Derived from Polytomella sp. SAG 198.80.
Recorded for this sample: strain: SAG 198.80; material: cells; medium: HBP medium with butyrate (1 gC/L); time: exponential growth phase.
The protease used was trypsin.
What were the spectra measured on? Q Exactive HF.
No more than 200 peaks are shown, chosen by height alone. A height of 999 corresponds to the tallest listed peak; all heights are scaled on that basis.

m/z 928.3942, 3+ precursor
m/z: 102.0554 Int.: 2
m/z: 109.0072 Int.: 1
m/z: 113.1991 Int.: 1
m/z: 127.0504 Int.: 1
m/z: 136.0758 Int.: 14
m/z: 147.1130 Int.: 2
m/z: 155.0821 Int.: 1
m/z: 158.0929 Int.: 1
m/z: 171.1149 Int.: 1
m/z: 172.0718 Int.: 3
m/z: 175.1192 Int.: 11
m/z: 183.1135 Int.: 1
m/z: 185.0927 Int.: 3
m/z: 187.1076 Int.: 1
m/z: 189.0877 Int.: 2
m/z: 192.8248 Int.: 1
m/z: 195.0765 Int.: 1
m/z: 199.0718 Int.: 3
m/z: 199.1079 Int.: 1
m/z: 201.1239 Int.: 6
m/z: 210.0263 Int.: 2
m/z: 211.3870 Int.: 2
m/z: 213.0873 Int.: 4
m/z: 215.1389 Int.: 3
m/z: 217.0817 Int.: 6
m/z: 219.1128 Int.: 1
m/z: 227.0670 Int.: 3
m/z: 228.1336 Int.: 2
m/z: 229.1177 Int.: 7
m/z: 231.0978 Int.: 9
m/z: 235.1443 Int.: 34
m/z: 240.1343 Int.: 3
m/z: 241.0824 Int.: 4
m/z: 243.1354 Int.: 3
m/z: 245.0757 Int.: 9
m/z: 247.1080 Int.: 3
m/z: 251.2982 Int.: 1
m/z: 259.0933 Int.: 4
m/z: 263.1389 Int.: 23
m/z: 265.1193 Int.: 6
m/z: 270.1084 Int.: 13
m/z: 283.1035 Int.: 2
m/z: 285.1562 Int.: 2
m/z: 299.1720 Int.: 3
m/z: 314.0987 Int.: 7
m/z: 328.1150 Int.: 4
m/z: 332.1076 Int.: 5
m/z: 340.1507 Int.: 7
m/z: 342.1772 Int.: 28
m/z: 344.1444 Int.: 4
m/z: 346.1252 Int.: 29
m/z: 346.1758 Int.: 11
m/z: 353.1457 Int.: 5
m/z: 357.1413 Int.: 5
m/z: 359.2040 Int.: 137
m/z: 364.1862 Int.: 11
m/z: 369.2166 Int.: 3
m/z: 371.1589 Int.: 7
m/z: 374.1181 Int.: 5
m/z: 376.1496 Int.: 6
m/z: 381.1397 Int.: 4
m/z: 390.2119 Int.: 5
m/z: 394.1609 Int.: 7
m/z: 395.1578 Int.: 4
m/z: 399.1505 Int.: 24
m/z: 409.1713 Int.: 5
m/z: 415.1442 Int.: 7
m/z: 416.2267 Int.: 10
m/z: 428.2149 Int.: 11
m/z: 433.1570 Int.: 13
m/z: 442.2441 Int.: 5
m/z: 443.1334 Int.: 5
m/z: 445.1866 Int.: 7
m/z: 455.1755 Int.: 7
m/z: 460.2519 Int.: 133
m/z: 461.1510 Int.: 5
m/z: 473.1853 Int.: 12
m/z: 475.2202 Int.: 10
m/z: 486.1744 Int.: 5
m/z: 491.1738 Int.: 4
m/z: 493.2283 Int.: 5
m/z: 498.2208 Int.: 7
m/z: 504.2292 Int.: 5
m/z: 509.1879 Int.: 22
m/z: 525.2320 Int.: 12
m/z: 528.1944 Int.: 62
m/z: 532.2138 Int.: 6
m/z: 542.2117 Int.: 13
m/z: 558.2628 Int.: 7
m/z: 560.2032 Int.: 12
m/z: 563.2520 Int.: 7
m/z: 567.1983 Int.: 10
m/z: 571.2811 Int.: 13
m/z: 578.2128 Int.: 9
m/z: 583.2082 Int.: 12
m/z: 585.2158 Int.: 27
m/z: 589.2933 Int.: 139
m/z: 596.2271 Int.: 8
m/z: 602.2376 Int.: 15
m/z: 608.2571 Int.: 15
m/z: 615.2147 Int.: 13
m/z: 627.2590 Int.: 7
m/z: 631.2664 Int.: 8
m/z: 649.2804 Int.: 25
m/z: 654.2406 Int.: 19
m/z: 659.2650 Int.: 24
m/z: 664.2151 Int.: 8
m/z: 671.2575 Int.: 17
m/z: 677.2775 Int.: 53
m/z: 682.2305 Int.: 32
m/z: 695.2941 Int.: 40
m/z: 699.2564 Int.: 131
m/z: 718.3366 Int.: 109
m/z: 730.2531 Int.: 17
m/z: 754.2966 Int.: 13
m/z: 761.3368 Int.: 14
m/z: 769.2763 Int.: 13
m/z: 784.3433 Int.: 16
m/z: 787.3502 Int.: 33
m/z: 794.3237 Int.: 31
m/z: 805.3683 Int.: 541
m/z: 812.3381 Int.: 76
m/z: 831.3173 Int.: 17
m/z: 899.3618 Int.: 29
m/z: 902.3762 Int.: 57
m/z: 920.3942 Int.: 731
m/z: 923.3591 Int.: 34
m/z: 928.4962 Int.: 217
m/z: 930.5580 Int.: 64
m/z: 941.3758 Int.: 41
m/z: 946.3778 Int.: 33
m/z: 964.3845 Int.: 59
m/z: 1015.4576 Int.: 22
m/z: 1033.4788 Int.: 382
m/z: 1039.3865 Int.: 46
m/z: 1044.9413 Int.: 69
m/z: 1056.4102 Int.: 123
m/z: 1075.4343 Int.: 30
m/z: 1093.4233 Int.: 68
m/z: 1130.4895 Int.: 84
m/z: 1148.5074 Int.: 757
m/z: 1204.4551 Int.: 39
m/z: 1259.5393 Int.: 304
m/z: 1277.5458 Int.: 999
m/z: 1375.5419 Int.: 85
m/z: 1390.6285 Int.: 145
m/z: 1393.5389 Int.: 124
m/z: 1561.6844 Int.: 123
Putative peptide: VYTEDSPGDEEGNIEDLDSEETPSR
Certainty: high
Mods: none; Formula: C113H171N29O53; Calculated monoisotopic mass: 2782.1577 Da; Precursor error: +1.1 ppm; Cleavages seen: 19 of 24; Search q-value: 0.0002; From protein: Starch synthase, chloroplastic/amyloplastic (PPAR00522_LOCUS4721, A0A7S0USV1); Residues the ladder does not order: V1-Y2, P7-D9, G12-N13, P23-S24
Fragment ions: 102.0554 immonium E, 136.0758 immonium Y, 155.0821 int PG, 158.0929 y1-NH3, 172.0718 int GN, 175.1192 y1, 185.0927 int SP, 189.0877 int SE-CO, 199.0718 int SE-H2O, 199.1079 int TP, 201.1239 int DL-CO, 213.0873 int TE-H2O, 215.1389 int IE-CO, 217.0817 int SE, 227.0670 int ED-H2O, 228.1336 int NI, 229.1177 int DL, 231.0978 int TE, 235.1443 a2, 241.0824 int EE-H2O, 243.1354 int IE, 245.0757 int ED, 247.1080 int YT-H2O, 259.0933 int EE, 263.1389 b2, 265.1193 int YT, 270.1084 int PGD, 285.1562 int GNI, 314.0987 int EDS-H2O, 328.1150 int TED-H2O, 332.1076 int EDS, 342.1772 y3-NH3, 344.1444 int DLD, 346.1252 int TED, 346.1758 b3-H2O, 357.1413 int DSPG, 359.2040 y3, 364.1862 b3, 374.1181 int DEE, 376.1496 int YTE-H2O, 394.1609 int YTE, 399.1505 int PGDE, 433.1570 int TEDS, 442.2441 y4-H2O, 460.2519 y4, 461.1510 int DSEE, 473.1853 int EDLD, 475.2202 b4-H2O, 493.2283 b4, 509.1879 int YTED, 528.1944 int PGDEE, 571.2811 y5-H2O, 585.2158 int PGDEEG, 589.2933 y5, 608.2571 b5, 677.2775 b6-H2O, 695.2941 b6, 718.3366 y6, 787.3502 y7-H2O, 805.3683 y7, 902.3762 y8-H2O, 920.3942 y8, 946.3778 b9-H2O, 964.3845 b9, 1015.4576 y9-H2O, 1033.4788 y9, 1044.9413 y19^2, 1093.4233 b10, 1130.4895 y10-H2O, 1148.5074 y10, 1204.4551 b11-H2O, 1259.5393 y11-H2O, 1277.5458 y11, 1390.6285 y12, 1393.5389 b13, 1561.6844 y14